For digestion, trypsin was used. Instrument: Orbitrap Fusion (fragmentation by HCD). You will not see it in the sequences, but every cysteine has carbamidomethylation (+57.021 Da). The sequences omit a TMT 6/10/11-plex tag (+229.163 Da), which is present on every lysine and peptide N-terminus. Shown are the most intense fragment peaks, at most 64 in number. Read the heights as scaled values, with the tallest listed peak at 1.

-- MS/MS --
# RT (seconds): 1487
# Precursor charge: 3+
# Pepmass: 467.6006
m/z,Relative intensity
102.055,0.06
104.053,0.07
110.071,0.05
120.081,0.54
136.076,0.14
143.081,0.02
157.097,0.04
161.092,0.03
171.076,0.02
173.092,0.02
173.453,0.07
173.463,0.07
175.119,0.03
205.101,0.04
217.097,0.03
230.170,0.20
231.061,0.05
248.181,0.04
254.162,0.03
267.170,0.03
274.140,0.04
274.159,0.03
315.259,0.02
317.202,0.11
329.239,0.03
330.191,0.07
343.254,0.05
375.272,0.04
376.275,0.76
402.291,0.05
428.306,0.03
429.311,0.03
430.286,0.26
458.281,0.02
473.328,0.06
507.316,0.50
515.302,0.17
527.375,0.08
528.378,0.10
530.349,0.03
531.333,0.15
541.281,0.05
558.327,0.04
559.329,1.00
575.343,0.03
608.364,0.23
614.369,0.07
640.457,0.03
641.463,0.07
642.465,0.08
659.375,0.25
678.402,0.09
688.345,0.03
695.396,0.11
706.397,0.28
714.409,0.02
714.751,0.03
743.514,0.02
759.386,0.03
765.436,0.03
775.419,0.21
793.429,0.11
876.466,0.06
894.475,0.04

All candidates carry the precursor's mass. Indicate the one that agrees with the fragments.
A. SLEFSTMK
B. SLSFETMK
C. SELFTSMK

SLEFSTMK, listed as A. Matches among the b and y ions: 11 for A, 8 for B and 8 for C.

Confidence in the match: confident, 99%
Marked peaks: 102.055: immonium E; 104.053: immonium M; 120.081: immonium F; 230.170: intact tag; 254.162: y2^2; 317.202: b1; 376.275: y1; 402.291: a2; 430.286: b2; 507.316: y2; 531.333: a3; 559.329: b3; 608.364: y3; 678.402: a4; 695.396: y4; 706.397: b4; 765.436: a5; 775.419: b5-H2O; 793.429: b5; 876.466: b6-H2O; 894.475: b6